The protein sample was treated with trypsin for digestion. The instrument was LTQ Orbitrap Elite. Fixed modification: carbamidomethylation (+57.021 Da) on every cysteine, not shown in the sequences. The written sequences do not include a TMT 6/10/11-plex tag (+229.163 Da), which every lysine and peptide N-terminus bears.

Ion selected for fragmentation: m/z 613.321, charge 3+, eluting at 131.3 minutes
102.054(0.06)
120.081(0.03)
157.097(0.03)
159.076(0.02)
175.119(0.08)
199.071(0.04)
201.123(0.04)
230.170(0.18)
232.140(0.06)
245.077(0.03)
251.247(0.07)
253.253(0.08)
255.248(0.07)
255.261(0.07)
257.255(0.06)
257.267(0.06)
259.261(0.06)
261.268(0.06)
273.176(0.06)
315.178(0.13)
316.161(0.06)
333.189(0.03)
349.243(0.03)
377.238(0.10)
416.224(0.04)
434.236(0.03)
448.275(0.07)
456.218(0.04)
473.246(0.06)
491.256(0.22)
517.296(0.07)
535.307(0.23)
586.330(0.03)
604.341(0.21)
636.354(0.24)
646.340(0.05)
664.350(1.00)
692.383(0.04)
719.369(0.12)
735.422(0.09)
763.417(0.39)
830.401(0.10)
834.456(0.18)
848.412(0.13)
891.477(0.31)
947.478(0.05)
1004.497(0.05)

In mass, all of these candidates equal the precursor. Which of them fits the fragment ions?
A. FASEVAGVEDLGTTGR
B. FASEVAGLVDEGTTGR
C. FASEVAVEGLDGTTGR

A fits best.

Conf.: 0.99
Annotated peaks: y1 = 175.119 | y2 = 232.140 | y3 = 333.189 | y4 = 434.236 | y5 = 491.256 | y6 = 604.341 | y7 = 719.369 | y8 = 848.412 | y9 = 947.478 | y10 = 1004.497 | b1 = 377.238 | b2 = 448.275 | b3 = 535.307 | b4 = 664.350 | b5 = 763.417 | b6 = 834.456 | b7 = 891.477 | y3-H2O = 315.178 | y3-NH3 = 316.161 | y4-H2O = 416.224 | y5-H2O = 473.246 | y6-H2O = 586.330 | y8-H2O = 830.401 | b3-H2O = 517.296 | b4-H2O = 646.340 | a1 = 349.243 | a4 = 636.354 | a5 = 735.422 | internal GV = 157.097 | internal AS = 159.076 | internal ED = 245.077 | immonium E = 102.054 | immonium F = 120.081 | tag ion = 230.170